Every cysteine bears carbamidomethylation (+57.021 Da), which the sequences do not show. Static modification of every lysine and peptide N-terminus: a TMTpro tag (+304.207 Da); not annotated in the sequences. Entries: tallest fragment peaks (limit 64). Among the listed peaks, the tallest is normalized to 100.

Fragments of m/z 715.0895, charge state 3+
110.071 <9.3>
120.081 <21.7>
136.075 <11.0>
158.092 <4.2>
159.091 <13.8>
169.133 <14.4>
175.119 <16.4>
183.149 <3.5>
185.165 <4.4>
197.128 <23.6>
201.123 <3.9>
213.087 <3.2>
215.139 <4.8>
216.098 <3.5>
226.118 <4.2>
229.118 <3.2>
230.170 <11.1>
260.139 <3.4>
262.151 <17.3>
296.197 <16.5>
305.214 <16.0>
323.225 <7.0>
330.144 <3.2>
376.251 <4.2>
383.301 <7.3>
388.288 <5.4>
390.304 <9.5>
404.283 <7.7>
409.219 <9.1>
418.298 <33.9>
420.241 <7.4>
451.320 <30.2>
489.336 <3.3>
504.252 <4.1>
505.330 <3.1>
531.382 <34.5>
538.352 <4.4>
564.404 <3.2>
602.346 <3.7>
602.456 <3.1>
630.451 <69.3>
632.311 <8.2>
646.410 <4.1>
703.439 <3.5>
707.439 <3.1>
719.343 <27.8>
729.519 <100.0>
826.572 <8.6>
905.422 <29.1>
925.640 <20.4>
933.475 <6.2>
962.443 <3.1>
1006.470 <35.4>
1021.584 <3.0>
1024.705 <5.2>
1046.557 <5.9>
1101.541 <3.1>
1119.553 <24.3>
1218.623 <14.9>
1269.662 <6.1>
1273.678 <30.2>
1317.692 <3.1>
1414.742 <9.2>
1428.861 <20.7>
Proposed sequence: IIVVPVVITWSQNTNR (confident)
Modifications: only the fixed ones | Molecular formula: C92[13C]7H164N24[15N]2O26 | Calculated mass: 2142.2486 Da | Share of listed intensity explained: 66% | Backbone bonds with an ion: 13 of 15 | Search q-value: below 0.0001 | From protein: Retrotransposon-derived protein PEG10 (Peg10, Q7TN75) | Protein positions: 909-924 | Organism: Mus musculus | Measured neutral mass: 2142.247 Da | Stretches of unproven order: N13-N15
Fragment annotation: 175.119 = y1 +R, 504.252 = y4 +NTN, 632.311 = y5 +Q, 719.343 = y6 +S, 905.422 = y7 +W, 1006.470 = y8 +T, 1119.553 = y9 +I, 1218.623 = y10 +V, 1317.692 = y11 +V, 1414.742 = y12 +P, 418.298 = b1 +I, 531.382 = b2 +I, 630.451 = b3 +V, 729.519 = b4 +V, 826.572 = b5 +P, 925.640 = b6 +V, 1024.705 = b7 +V, 158.092 = y1-NH3, 1101.541 = y9-H2O, 390.304 = a1, 602.456 = a3, 169.133 = internal VP-CO, 197.128 = internal VP, 215.139 = internal IT, 216.098 = internal SQ, 296.197 = internal VVP, 159.091 = imm W, 305.214 = whole tag

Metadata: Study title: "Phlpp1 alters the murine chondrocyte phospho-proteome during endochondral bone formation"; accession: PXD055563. The sample was prepared from Mus musculus. Sample conditions: material: chondrocytes; extract: total protein (unenriched); fraction: 06. Proteins were proteolysed with trypsin. Spectra from Orbitrap Fusion Lumos.